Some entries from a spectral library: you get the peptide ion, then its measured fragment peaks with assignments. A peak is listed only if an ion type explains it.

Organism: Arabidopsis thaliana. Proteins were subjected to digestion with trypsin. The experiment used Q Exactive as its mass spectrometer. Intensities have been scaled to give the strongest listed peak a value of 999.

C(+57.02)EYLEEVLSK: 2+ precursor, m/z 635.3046
129.10 617 y1-H2O
130.09 151 y1-NH3
133.04 430 a1
136.08 393 imm Y
147.11 283 y1
234.15 336 y2
262.09 810 a2
290.08 999 b2
347.23 191 y3
446.30 189 y4
453.14 357 b3
704.38 421 y6
817.46 444 y7
980.53 767 y8
Certainty: very strong

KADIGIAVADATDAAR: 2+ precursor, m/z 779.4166
175.12 139 y1
200.14 113 b2
297.16 134 b3-H2O
298.14 50 b3-NH3
315.17 303 b3
317.19 273 y3
357.18 70 internal-ADIG
399.22 65 internal-DIGI
400.26 229 a4
428.25 160 b4
457.27 66 a5
485.27 148 b5
533.27 48 y5
570.36 173 a6
598.36 267 b6
604.31 318 y6
669.39 114 b7
719.33 159 y7
740.47 55 a8
768.46 161 b8
790.37 525 y8
839.50 62 b9
889.44 463 y9
954.53 83 b10
960.47 999 y10
1130.58 961 y12
1243.66 220 y13
1358.69 190 y14
1429.72 178 y15
Certainty: very strong

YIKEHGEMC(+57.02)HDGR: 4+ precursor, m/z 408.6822
133.04 69 imm C(cam)
136.08 999 imm Y
175.12 117 y1
232.14 235 y2
242.62 73 y4^2
249.16 130 a2
347.17 110 y3
452.52 71 y11^3
481.19 124 y8^2
484.22 114 y4
490.22 57 y12^3
549.71 188 y9^2
644.26 92 y5
961.36 116 y8
Certainty: very strong